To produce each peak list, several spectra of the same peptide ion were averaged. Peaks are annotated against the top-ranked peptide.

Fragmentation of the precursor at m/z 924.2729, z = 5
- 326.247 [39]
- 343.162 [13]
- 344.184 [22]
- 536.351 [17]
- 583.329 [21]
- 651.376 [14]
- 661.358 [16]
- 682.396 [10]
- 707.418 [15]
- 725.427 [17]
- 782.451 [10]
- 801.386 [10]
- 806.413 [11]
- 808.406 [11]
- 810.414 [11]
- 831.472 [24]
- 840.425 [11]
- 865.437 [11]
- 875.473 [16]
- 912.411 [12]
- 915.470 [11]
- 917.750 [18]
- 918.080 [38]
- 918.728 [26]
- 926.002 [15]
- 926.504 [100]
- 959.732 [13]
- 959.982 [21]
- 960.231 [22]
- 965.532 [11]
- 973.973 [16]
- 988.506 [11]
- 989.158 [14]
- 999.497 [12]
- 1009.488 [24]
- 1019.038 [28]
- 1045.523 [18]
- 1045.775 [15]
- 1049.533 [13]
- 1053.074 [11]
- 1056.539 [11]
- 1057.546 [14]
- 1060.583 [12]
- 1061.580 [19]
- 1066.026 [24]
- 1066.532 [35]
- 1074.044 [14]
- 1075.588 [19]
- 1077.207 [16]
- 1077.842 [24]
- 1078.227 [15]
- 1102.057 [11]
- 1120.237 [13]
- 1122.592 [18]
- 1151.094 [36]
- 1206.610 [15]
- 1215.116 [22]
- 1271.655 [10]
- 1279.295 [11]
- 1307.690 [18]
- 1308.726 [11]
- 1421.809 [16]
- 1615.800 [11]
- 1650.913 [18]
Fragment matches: 536.35 -> y4+ | 651.38 -> y5+ | 973.97 -> y16++ | 1009.49 -> y17++ | 1066.03 -> y18++ | 1122.59 -> y19++ | 1151.09 -> y20++ | 1215.12 -> y21++ | 810.41 -> y21+++ | 1271.66 -> y22++ | 1077.21 -> y29+++ | 1279.30 -> y34+++ | 326.25 -> b3+ | 1206.61 -> y21-NH3++ | 1066.53 -> y18++ 13C
Rank 1: VLLLDN[Deamidated]LSDYIKPGM[Oxidation]SVEAIQGIIASMKGDYEDRVDDYIIK
ID confidence: fairly high
Runners-up: none close
PTMs: deamidation on N6 and oxidation on M15
Calculated mass: 4616.3281 Da
Share of listed intensity explained: 27%
Backbone bonds with an ion: 12 of 40
Taxon: Escherichia coli

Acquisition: The sample under study is from Escherichia coli. The fragmentation method was HCD.